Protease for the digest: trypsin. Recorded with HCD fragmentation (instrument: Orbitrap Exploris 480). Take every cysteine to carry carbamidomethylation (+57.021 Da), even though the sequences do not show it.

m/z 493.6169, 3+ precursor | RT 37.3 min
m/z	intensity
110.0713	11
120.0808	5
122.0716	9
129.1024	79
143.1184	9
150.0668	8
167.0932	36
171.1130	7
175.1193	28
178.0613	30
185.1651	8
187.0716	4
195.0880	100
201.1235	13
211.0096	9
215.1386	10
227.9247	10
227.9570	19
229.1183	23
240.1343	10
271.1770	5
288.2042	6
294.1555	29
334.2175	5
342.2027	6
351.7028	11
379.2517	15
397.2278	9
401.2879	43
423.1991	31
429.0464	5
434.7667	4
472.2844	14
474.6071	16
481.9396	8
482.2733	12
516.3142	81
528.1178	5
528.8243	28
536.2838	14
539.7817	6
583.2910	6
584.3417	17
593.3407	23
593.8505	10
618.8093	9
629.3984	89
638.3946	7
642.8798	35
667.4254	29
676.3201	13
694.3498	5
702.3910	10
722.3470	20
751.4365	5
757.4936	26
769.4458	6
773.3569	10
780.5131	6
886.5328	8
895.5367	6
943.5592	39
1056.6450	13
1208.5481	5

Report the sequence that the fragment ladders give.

Neutral mass 1477.829 Da (precursor m/z 493.6169, 3+).

In the y series, reading runs from the C-terminus and begins at water plus a proton (19.018):
y1 175.1193: +156.1015 = R
y2 288.2042: +113.0849 = L/I
y3 401.2879: +113.0837 = L/I
y4 516.3142: +115.0263 = D
y5 629.3984: +113.0842 = L/I
y6 757.4936: +128.0952 = K
y7 886.5328: +129.0392 = E
y8 943.5592: +57.0264 = G
y9 1056.6450: +113.0858 = L/I
Remaining mass between the last y ion and MH+: 422.19 = a stretch that the mass alone does not identify

b ladder as read from the N-terminus, with a proton (1.007) as the base:
b2 195.0880: +194.0807 = possibly G + H (order not shown)
b3 294.1555: +99.0675 = V
b4 423.1991: +129.0436 = E
b5 536.2838: +113.0847 = L/I
b? 722.3470: +186.0632 = possibly W, or A + D, or E + G (order not shown)

Partial sequence: {194.0807}VELGEKLDLLR. L = Leu or Ile.

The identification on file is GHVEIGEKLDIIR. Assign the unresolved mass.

GH weighs 194.080, for the gap of 194.0807.
Whole peptide: calculated 1477.825 Da, measured 1477.829.

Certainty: very high, 99%
Annotation:
  195.0880 b2+
  629.3984 y5+
  516.3142 y4+
  401.2879 y3+
  943.5592 y8+
  167.0932 a2+
  642.8798 y11++
  423.1991 b4+
  294.1555 b3+
  528.8243 y9++
  175.1193 y1+
  757.4936 y6+
  593.3407 y10++
  229.1183 int. VE
  722.3470 b7+
  584.3417 y10-H2O++
  474.6071 y12+++
  379.2517 y6++
  472.2844 y8++
  536.2838 b5+
  201.1235 int. VE-CO
  1056.6450 y9+
  110.0713 immonium H
  143.1184 int. IG-CO
  886.5328 y7+
  171.1130 int. IG
  342.2027 int. VEI
  288.2042 y2+
  539.7817 b10++
  694.3498 a7+
  271.1770 y2-NH3+
  434.7667 y7-H2O++
  187.0716 int. GE